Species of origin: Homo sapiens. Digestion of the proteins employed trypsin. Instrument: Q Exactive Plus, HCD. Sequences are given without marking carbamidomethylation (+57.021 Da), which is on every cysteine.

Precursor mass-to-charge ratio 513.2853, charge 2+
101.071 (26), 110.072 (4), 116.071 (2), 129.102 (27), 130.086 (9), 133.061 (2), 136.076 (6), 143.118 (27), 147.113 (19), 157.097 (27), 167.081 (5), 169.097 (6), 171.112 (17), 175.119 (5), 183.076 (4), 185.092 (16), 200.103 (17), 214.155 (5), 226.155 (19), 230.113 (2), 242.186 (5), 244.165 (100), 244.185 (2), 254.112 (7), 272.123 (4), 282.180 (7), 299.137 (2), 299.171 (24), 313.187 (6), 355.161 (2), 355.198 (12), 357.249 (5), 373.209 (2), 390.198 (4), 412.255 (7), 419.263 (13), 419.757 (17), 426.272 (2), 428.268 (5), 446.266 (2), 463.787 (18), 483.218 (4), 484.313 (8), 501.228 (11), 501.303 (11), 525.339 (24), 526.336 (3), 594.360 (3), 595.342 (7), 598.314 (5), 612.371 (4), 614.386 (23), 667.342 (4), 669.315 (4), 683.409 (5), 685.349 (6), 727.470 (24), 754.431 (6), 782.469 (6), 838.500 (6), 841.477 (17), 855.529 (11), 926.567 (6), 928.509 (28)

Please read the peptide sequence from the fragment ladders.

The precursor ion (m/z 513.2853, charge 2+) has a neutral mass of 1024.556 Da.

y ions read from the C-terminal end; the starting point is water plus a proton (19.018):
y1 147.113: +128.095 = K
y2 244.165: +97.052 = P
y3 357.249: +113.084 = L/I
y5 525.339: +168.090 = a gap that fits A + P (order open)
y? 841.477: +316.138 = a gap that fits C(+57.02) + R (order open)
y? 928.509: +87.032 = S
Step from the final y ion to the whole peptide (MH+): 97.05 = P

The b series is read from the N-terminus and starts from a proton (1.007):
b2 185.092: +184.085 = a gap that fits P + S (order open)
b3 272.123: +87.031 = S
b5 501.228: +229.105 = a gap that fits Q + T (order open)
b7 669.315: +168.087 = a gap that fits A + P (order open)
End of the b ladder to MH+ - H2O: 338.24 = residues left unassigned

So far the sequence reads PSS(229.105 Da)(168.087 Da)LPK, with masses in place of the unread parts. Any L could be I.

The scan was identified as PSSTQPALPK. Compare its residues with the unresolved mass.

229.105 Da is TQ, whose residues add up to 229.106.
168.087 Da is PA, whose residues add up to 168.090.
Total: 1024.555 Da calculated, 1024.556 Da from the precursor.

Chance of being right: 0.99
Fragment ions: 244.165 (y2), 928.509 (y9), 157.097 (a2), 129.102 (y1-H2O), 101.071 (imm(Q)), 525.339 (y5), 147.113 (y1), 226.155 (y2-H2O), 841.477 (y8), 185.092 (b2), 501.228 (b5), 130.086 (y1-NH3), 254.112 (b3-H2O), 282.180 (int. PAL), 169.097 (int. PA), 357.249 (y3), 167.081 (b2-H2O), 483.218 (b5-H2O), 272.123 (b3), 669.315 (b7), 230.113 (int. TQ), 355.161 (b4-H2O)